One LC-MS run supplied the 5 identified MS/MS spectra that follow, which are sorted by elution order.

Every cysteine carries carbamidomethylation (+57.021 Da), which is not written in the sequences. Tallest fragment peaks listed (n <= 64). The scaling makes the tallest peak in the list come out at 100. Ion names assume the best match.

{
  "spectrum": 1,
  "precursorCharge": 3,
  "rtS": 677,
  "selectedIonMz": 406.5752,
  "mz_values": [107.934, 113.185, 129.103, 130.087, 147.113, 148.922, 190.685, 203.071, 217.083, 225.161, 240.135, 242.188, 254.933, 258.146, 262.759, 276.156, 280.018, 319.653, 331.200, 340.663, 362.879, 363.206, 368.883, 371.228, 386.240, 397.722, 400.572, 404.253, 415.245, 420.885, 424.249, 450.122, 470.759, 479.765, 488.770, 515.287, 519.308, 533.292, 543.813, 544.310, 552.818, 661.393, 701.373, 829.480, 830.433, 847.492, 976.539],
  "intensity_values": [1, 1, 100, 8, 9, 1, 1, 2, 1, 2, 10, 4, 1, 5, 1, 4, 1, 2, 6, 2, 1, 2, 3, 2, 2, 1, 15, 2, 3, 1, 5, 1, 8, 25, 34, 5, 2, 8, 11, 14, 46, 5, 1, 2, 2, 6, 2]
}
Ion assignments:
* 129.103 = y1-H2O
* 130.087 = y1-NH3
* 147.113 = y1
* 217.083 = internal ES
* 225.161 = b2-NH3
* 242.188 = b2
* 258.146 = y2-H2O
* 276.156 = y2
* 331.200 = y5(2+)
* 368.883 = y9(3+)
* 371.228 = b3
* 386.240 = y3-H2O
* 400.572 = prec-H2O(3+)
* 404.253 = y3
* 415.245 = y7-H2O(2+)
* 424.249 = y7(2+)
* 479.765 = y8-H2O(2+)
* 488.770 = y8(2+)
* 515.287 = y4-H2O
* 533.292 = y4
* 543.813 = y9-H2O(2+)
* 544.310 = y9-NH3(2+)
* 552.818 = y9(2+)
* 661.393 = y5
* 829.480 = y7-H2O
* 847.492 = y7
* 976.539 = y8
Rank 1: LKESVKEKEK
Confidence: 0.99
Other possibilities: none
Formula: C53H96N14O18
Error: +0.9 ppm
Matched intensity: 89%
Taxon: Homo sapiens
Order not fixed by the main ion series: S4-V5

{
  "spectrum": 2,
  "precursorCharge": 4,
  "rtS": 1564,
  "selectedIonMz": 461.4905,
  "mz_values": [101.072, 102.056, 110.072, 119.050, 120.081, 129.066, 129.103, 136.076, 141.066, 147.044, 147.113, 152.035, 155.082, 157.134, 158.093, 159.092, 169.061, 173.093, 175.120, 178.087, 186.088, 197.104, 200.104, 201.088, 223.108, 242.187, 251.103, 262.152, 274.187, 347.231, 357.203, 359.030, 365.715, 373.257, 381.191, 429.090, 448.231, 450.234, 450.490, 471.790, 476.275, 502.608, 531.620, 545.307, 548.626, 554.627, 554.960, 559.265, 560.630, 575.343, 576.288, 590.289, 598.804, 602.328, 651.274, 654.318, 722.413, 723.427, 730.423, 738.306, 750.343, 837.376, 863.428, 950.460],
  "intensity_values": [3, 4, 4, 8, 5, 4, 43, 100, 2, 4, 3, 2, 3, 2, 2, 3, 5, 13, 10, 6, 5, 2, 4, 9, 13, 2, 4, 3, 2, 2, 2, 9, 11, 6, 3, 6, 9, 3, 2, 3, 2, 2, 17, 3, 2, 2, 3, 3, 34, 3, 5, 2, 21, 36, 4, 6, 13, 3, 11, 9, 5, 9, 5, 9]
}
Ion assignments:
* 102.056 = imm(E)
* 136.076 = imm(Y)
* 158.093 = y1-NH3
* 175.120 = y1
* 223.108 = a2
* 242.187 = internal LK
* 251.103 = b2
* 274.187 = y2
* 357.203 = y7-NH3(2+)
* 365.715 = y7(2+)
* 373.257 = y3
* 471.790 = y9(2+)
* 502.608 = y13(3+)
* 531.620 = y14(3+)
* 545.307 = y5
* 560.630 = y15(3+)
* 602.328 = y6
* 730.423 = y7
Rank 1: YSSYREDVLKGGDVVR
Confidence: 0.99
Other possibilities: none
Formula: C80H127N23O27
Error: +3.1 ppm
Matched intensity: 49%
Taxon: Homo sapiens
Order not fixed by the main ion series: Y4-D7, V8-L9, G12-D13

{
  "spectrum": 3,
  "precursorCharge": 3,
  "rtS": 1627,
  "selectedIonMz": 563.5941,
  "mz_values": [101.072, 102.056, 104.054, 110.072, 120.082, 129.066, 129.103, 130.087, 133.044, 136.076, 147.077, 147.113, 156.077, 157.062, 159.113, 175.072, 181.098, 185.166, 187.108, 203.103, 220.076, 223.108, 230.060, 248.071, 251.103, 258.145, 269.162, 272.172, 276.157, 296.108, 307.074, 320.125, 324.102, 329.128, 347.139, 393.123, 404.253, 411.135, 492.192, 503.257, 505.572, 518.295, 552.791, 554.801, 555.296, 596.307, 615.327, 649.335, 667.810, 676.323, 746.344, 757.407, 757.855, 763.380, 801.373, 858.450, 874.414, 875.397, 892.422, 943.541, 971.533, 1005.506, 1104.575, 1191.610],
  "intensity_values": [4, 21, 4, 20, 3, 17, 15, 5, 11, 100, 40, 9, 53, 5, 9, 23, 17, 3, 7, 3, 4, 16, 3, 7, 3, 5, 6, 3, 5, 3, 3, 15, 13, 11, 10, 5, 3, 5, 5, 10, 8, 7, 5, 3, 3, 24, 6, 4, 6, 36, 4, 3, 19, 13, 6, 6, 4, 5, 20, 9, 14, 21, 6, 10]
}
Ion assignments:
* 102.056 = imm(E)
* 104.054 = imm(M)
* 129.103 = y1-H2O
* 130.087 = y1-NH3
* 133.044 = imm(C(cam))
* 136.076 = imm(Y)
* 147.077 = a2
* 147.113 = y1
* 157.062 = b2-H2O
* 159.113 = internal SV-CO
* 175.072 = b2
* 187.108 = internal SV
* 220.076 = internal CS-CO
* 223.108 = internal SY-CO
* 230.060 = internal CS-H2O
* 248.071 = internal CS
* 251.103 = internal SY
* 258.145 = y2-H2O
* 276.157 = y2
* 296.108 = internal YC-CO
* 320.125 = b3-H2O
* 324.102 = internal YC
* 329.128 = internal CSV-H2O
* 347.139 = internal CSV
* 393.123 = internal SYC-H2O
* 404.253 = y3
* 411.135 = internal SYC
* 503.257 = y8(2+)
* 505.572 = y12(3+)
* 518.295 = y4
* 552.791 = y9(2+)
* 596.307 = y10(2+)
* 649.335 = y5
* 667.810 = y11-NH3(2+)
* 676.323 = y11(2+)
* 757.855 = y12(2+)
* 763.380 = y6
* 801.373 = y13(2+)
* 874.414 = y7-H2O
* 875.397 = y7-NH3
* 892.422 = y7
* 1005.506 = y8
* 1104.575 = y9
* 1191.610 = y10
Rank 1: SSYCSVIENMNKEK
Confidence: 0.99
Other possibilities: none
Formula: C69H113N19O26S2
Error: +3.5 ppm
Matched intensity: 75%
Taxon: Homo sapiens
Order not fixed by the main ion series: none

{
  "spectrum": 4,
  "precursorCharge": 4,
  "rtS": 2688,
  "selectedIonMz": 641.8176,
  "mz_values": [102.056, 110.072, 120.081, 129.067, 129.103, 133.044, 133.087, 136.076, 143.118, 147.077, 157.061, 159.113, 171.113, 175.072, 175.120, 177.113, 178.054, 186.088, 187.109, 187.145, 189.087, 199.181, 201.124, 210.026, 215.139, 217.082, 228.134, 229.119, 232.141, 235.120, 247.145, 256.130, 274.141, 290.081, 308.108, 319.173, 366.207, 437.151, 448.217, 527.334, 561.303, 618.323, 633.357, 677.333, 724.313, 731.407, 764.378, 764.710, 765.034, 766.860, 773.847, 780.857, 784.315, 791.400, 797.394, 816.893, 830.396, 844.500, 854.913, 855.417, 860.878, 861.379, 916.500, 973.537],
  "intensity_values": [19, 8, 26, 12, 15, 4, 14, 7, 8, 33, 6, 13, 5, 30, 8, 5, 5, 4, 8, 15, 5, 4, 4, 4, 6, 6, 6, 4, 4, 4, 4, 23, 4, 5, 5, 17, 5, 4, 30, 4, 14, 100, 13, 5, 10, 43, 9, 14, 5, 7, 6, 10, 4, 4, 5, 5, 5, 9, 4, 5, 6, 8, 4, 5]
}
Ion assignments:
* 102.056 = imm(E)
* 110.072 = imm(H)
* 120.081 = imm(F)
* 133.044 = imm(C(cam))
* 143.118 = internal LG-CO
* 147.077 = a2
* 157.061 = b2-H2O
* 159.113 = internal SV-CO
* 171.113 = internal LG
* 175.072 = b2
* 175.120 = y1
* 187.109 = internal SV
* 189.087 = internal SE-CO
* 217.082 = internal SE
* 232.141 = y2
* 247.145 = internal VF
* 256.130 = b3-H2O
* 274.141 = b3
* 290.081 = internal CE
* 308.108 = internal FC
* 319.173 = y3
* 366.207 = y7(2+)
* 437.151 = internal FCE
* 448.217 = y4
* 561.303 = y5
* 618.323 = y6
* 731.407 = y7
* 764.378 = y20(3+)
* 764.710 = y20(3+)+i
* 797.394 = y21(3+)
* 844.500 = y8
* 855.417 = prec(3+)
* 860.878 = b15(2+)
* 861.379 = b15(2+)+i
* 973.537 = y9
Rank 1: SSVSEDDSHLKVFCELLGLESGR
Confidence: 0.99
Other possibilities: none
Formula: C108H174N30O40S
Error: +7.3 ppm
Matched intensity: 72%
Taxon: Homo sapiens
Order not fixed by the main ion series: S4-C14

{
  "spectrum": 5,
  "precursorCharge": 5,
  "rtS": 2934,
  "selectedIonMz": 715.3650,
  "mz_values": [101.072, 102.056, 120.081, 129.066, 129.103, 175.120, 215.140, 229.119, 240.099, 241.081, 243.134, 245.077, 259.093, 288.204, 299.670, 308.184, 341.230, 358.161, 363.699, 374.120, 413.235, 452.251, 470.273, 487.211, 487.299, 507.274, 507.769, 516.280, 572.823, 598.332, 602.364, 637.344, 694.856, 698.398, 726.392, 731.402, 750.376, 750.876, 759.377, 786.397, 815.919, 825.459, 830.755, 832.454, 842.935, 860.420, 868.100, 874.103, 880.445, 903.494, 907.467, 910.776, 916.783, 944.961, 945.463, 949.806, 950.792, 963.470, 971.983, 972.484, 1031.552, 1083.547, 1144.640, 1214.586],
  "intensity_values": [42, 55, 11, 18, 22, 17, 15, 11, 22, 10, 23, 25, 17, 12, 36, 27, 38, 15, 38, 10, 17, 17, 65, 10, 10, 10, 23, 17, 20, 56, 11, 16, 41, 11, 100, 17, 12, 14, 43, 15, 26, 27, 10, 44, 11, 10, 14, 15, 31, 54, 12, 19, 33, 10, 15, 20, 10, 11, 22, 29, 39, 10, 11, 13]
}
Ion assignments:
* 101.072 = imm(Q)
* 102.056 = imm(E)
* 175.120 = y1
* 215.140 = internal LE-CO
* 229.119 = internal VE
* 241.081 = internal EE-H2O
* 243.134 = internal LE
* 245.077 = internal ED
* 259.093 = internal EE
* 288.204 = y2
* 299.670 = b5(2+)
* 341.230 = b3
* 358.161 = internal VEE
* 363.699 = b6(2+)
* 374.120 = internal EDE
* 413.235 = b7(2+)
* 452.251 = y8(2+)
* 470.273 = b4
* 507.274 = y9-H2O(2+)
* 507.769 = y9-NH3(2+)
* 516.280 = y9(2+)
* 572.823 = y10(2+)
* 598.332 = b5
* 602.364 = y5
* 637.344 = y11(2+)
* 694.856 = y12(2+)
* 698.398 = a6
* 726.392 = b6
* 731.402 = y6
* 750.376 = y13-H2O(2+)
* 750.876 = y13-H2O(2+)+i
* 759.377 = y13(2+)
* 786.397 = b13(2+)
* 815.919 = y14(2+)
* 825.459 = b7
* 830.755 = y21(3+)
* 832.454 = y7
* 842.935 = b14(2+)
* 880.445 = y15(2+)
* 903.494 = y8
* 907.467 = b15(2+)
* 916.783 = y23(3+)
* 944.961 = y16(2+)
* 945.463 = y16(2+)+i
* 949.806 = y24(3+)
* 963.470 = b16-NH3(2+)
* 971.983 = b16(2+)
* 972.484 = b16(2+)+i
* 1031.552 = y9
* 1083.547 = b9
* 1144.640 = y10
* 1214.586 = b10
Rank 1: RALEQQVEEMKTQLEELEDELQATEDAKLR
Confidence: 0.99
Other possibilities: none
Formula: C149H250N42O57S
Error: +5.9 ppm
Matched intensity: 87%
Taxon: Homo sapiens
Order not fixed by the main ion series: R1-L3, K11-Q13, D26-K28

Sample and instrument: Sample origin: Homo sapiens. Sample conditions: strain: HUVEC; material: endothelial cell lysate immunoprecipitate; treatment: untreated; time: 0 min; extract: control IP (mouse IgG); method: nanoLC-MS/MS Q Exactive, label-free DDA. The proteins were cleaved with trypsin. Peptide fragmentation: HCD.